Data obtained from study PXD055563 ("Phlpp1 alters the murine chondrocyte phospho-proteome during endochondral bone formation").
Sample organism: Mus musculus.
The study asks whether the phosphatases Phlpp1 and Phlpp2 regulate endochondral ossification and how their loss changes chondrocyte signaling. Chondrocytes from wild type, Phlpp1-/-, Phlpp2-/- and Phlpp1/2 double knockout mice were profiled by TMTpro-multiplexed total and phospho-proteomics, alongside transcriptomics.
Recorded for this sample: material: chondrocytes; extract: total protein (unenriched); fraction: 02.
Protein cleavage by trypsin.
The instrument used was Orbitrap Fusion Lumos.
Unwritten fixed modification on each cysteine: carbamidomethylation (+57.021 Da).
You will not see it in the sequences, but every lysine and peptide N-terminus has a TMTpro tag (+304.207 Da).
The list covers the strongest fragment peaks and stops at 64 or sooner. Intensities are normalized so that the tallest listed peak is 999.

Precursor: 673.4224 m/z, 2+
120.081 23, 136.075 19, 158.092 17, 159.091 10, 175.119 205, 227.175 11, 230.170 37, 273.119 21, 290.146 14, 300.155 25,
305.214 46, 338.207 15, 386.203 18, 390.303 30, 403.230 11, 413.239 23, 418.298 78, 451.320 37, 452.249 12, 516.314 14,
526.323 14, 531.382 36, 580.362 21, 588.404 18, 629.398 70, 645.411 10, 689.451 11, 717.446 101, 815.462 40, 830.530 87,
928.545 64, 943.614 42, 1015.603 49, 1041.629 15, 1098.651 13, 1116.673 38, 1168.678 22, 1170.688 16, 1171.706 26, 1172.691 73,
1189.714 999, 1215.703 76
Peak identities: [(158.092, "y1-NH3"), (175.119, "y1"), (273.119, "y2-NH3"), (290.146, "y2"), (300.155, "internal LGE"), (305.214, "cleaved tag"), (386.203, "y3-NH3"), (390.303, "a1"), (403.230, "y3"), (413.239, "internal LGEL"), (418.298, "b1"), (516.314, "y4"), (531.382, "b2"), (588.404, "b3"), (629.398, "y5"), (689.451, "a4"), (717.446, "b4"), (815.462, "y7"), (830.530, "b5"), (928.545, "y8"), (943.614, "b6")]
ID: LLGELILDR, probability 50%; or LLGELLLDR, probability 50%
These differ only by I and L, which have the same mass.
Precursor neutral mass: 1344.830 Da